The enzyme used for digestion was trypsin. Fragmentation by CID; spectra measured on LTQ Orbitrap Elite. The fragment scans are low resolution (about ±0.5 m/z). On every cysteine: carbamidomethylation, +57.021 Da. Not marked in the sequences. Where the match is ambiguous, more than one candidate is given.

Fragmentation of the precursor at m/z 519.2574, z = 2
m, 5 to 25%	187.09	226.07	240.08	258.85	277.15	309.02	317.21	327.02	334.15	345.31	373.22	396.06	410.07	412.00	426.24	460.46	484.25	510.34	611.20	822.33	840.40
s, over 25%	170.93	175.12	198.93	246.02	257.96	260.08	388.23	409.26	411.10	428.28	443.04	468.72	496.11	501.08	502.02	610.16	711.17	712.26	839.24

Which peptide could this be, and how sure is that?
TPQTNSYAR
Estimated confidence: 99%

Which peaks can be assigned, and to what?
170.93: a2, 175.12: y1, 198.93: b2, 246.02: y2, 309.02: b3-H2O, 327.02: b3, 411.10: b4-NH3 or y7-H2O²⁺, 468.72: y8²⁺, 496.11: y4, 510.34: precursor-H2O²⁺, 610.16: y5, 711.17: y6, 712.26: y6+i, 839.24: y7, 840.40: y7+i